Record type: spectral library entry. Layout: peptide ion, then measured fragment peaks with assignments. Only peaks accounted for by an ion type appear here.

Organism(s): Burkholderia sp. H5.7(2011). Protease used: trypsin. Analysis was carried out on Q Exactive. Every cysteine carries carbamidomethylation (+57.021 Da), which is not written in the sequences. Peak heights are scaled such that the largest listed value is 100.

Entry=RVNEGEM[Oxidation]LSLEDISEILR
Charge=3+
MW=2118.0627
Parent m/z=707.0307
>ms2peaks
173.129 26 [int(LS-28)]
175.119 39 [y1]
201.124 37 [int(LS)]
215.140 6 [int(LE-28)]
243.134 10 [int(LE)]
245.075 5 [int(ED)]
288.203 18 [y2]
343.166 5 [b6^2]
358.161 11 [int(LED)]
370.220 16 [b3]
401.286 13 [y3]
407.680 6 [b7-18^2]
408.173 6 [b7-17^2]
416.686 42 [b7^2]
499.262 14 [b4]
507.738 22 [b9-18^2]
516.742 17 [b9^2]
530.334 22 [y4]
556.284 12 [b5]
617.363 85 [y5]
685.327 65 [b6]
730.447 48 [y6]
832.363 71 [b7]
845.476 77 [y7]
917.447 7 [a8]
945.449 25 [b8]
974.518 100 [y8]
1032.481 31 [b9]
1087.602 48 [y9]
1145.564 6 [b10]
1174.634 36 [y10]
1389.634 15 [b12]
Assignment confidence: 99%

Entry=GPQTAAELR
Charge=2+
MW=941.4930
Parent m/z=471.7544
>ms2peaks
70.066 85 [imm(P)]
84.045 34 [imm(E-18)]
86.097 44 [imm(L/I)]
101.071 72 [imm(Q)]
127.087 76 [a2]
155.082 43 [b2]
175.119 42 [y1]
226.120 15 [int(PQ)]
255.145 9 [a3]
265.129 7 [b3-18]
283.140 12 [b3]
288.203 40 [y2]
366.178 7 [b4-18]
384.187 6 [b4]
385.711 9 [y7-18^2]
417.246 11 [y3]
434.237 8 [y8-18^2]
443.240 12 [y8^2]
462.746 9 [parent-18^2]
488.283 39 [y4]
559.321 52 [y5]
642.352 7 [y6-18]
660.368 100 [y6]
770.414 12 [y7-18]
771.403 25 [y7-17]
788.427 42 [y7]
Assignment confidence: 99%

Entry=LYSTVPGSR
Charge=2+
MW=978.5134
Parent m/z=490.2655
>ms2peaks
70.066 3 [imm(P)]
72.081 6 [imm(V)]
86.097 56 [imm(L/I)]
136.076 76 [imm(Y)]
175.120 6 [y1]
208.617 3 [y4^2]
242.114 2 [int(PGS)]
249.160 67 [a2]
251.103 2 [int(YS)]
259.141 2 [b2-18]
277.155 17 [b2]
319.173 2 [y3]
346.176 2 [b3-18]
364.187 3 [b3]
398.212 1 [y4-18]
399.198 18 [y4-17]
416.225 62 [y4]
424.716 2 [y8-18^2]
447.224 2 [b4-18]
515.294 10 [y5]
616.341 16 [y6]
685.360 5 [y7-18]
703.374 100 [y7]
848.430 2 [y8-18]
866.440 13 [y8]
Assignment confidence: 99%